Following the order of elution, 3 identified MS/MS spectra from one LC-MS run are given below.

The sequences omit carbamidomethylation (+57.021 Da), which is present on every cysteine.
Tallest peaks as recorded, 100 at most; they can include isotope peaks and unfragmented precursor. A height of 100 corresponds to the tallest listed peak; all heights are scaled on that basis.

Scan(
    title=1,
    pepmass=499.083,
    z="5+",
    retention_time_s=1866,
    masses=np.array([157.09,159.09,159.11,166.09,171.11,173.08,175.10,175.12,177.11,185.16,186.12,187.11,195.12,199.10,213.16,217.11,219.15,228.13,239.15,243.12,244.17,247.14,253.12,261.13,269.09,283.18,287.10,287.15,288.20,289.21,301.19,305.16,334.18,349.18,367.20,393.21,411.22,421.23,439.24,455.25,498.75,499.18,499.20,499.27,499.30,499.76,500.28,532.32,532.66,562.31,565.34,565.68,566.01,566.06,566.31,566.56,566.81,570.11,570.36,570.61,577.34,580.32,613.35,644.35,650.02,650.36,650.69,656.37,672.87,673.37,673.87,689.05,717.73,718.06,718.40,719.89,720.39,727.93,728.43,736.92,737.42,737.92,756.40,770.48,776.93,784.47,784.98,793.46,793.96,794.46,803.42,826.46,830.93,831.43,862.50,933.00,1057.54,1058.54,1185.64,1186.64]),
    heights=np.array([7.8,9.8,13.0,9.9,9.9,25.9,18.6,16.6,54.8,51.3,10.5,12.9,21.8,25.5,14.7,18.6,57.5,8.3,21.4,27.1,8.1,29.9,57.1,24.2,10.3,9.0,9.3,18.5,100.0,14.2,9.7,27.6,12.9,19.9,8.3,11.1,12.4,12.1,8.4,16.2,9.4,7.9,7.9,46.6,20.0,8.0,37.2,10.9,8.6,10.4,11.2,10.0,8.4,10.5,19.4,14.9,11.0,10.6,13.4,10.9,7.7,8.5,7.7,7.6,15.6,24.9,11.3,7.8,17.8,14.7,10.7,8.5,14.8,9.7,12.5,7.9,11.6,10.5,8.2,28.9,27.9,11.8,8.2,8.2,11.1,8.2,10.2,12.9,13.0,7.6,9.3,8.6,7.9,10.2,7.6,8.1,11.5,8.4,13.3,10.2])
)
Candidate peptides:
- LVQSVQNHIKSVNWVTRVDLR (90%)
PTMs: none | Species: Drosophila melanogaster
Ion assignments: 159.09 Imm-W, 175.12 y1, 185.16 a2, 213.16 b2, 288.20 y2, 289.21 y2 isotope, 411.22 b4-NH3, 672.87 y11 2+, 673.37 y11 2+ isotope, 673.87 y11 2+ 2nd isotope, 717.73 y18 3+, 718.06 y18 3+ isotope, 718.40 y18 3+ 2nd isotope, 736.92 y12 2+, 737.42 y12 2+ isotope, 737.92 y12 2+ 2nd isotope, 793.46 y13 2+, 793.96 y13 2+ isotope, 794.46 y13 2+ 2nd isotope

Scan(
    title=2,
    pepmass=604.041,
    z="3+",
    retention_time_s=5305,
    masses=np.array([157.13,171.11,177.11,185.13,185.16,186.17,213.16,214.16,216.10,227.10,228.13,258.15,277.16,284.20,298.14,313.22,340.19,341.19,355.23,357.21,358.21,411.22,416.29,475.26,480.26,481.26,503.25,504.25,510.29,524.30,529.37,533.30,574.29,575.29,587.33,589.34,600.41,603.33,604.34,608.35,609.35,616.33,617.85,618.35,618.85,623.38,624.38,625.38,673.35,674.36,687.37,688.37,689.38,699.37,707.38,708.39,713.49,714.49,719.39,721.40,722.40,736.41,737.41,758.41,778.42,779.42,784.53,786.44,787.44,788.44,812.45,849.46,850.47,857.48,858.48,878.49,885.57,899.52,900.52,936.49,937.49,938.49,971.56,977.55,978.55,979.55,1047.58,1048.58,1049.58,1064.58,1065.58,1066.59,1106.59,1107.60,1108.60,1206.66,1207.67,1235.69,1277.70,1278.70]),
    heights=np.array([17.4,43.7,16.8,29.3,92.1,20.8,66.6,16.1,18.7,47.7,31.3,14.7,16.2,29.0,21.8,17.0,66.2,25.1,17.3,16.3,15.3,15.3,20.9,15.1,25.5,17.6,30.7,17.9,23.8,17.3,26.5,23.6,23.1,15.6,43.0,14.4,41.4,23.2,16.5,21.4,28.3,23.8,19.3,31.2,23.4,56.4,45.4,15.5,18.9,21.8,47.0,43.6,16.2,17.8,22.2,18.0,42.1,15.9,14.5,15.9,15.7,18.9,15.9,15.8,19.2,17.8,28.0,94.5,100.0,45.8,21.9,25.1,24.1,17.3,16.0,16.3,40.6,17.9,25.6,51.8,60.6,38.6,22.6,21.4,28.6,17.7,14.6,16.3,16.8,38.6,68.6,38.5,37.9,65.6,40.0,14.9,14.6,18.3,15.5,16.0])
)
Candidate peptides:
- IGIAEQSLLTALAIGLVK (90%)
PTMs: none | Species: Drosophila melanogaster
Ion assignments: 171.11 b2, 284.20 b3, 355.23 b4, 416.29 y4, 529.37 y5, 600.41 y6, 699.37 b7, 713.49 y7, 714.49 y7 isotope, 784.53 y8, 812.45 b8, 885.57 y9

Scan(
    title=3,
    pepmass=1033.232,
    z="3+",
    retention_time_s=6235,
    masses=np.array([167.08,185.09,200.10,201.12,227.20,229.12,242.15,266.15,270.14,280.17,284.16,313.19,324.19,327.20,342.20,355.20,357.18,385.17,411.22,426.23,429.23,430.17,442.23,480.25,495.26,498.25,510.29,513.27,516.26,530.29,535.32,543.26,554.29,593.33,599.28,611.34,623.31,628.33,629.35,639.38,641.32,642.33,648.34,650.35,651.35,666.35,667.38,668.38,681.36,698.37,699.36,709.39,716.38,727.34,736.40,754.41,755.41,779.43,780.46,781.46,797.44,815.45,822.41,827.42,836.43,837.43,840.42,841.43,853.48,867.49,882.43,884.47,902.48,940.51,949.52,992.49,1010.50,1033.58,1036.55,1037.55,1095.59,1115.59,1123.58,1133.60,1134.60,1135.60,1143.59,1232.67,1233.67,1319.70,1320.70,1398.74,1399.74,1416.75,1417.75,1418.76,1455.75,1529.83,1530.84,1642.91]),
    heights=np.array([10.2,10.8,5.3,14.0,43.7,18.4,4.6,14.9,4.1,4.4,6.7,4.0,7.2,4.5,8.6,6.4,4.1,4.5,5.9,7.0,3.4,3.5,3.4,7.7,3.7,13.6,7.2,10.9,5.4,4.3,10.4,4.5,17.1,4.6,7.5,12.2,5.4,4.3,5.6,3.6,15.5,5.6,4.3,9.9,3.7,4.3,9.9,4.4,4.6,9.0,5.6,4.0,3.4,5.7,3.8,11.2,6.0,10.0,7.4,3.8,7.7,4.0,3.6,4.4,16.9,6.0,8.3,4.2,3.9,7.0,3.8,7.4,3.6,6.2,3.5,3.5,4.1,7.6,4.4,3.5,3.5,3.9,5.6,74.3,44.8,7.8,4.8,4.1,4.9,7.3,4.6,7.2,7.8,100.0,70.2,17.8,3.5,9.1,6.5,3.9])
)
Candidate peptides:
- EVISSLSVSPSGLAQLLPSVPSIWDQLFK (99%)
PTMs: none | Species: Drosophila melanogaster
Ion assignments: 167.08 int. SP-H2O, 185.09 int. SP, 200.10 int. AQ, 201.12 a2, 229.12 b2, 242.15 int. QL, 266.15 int. VSP-H2O, 284.16 int. VSP, 313.19 int. LAQ, 324.19 b3-H2O, 342.20 b3, 355.20 int. PSGL, 357.18 int. DQL, 411.22 b4-H2O, 426.23 int. PSGLA, 429.23 b4, 430.17 int. WDQ, 498.25 b5-H2O, 516.26 b5, 535.32 y4, 543.26 int. IWDQ, 554.29 int. PSGLAQ, 599.28 int. PSIWD, 611.34 b6-H2O, 629.35 b6, 650.35 y5, 651.35 y5 isotope, 698.37 b7-H2O, 716.38 b7, 727.34 int. PSIWDQ, 797.44 b8-H2O, 815.45 b8, 836.43 y6, 837.43 y6 isotope, 884.47 b9-H2O, 902.48 b9, 949.52 y7, 1036.55 y8, 1037.55 y8 isotope, 1115.59 y9-H2O, 1133.60 y9, 1134.60 y9 isotope, 1135.60 y9 2nd isotope, 1143.59 b12, 1232.67 y10, 1233.67 y10 isotope, 1319.70 y11, 1320.70 y11 isotope, 1398.74 y12-H2O, 1399.74 y12-NH3, 1416.75 y12, 1417.75 y12 isotope, 1418.76 y12 2nd isotope, 1455.75 b15, 1529.83 y13, 1530.84 y13 isotope, 1642.91 y14

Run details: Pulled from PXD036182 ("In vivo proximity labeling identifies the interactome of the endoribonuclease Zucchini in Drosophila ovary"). The sample under study is from Drosophila melanogaster. The sample: material: ovary; genotype: transgenic Zucchini-TurboID; treatment: bait: Zucchini-TurboID; extract: streptavidin-enriched biotinylated peptides. The peptides come from proteins digested with trypsin. How were the spectra acquired? On Orbitrap Eclipse, using HCD.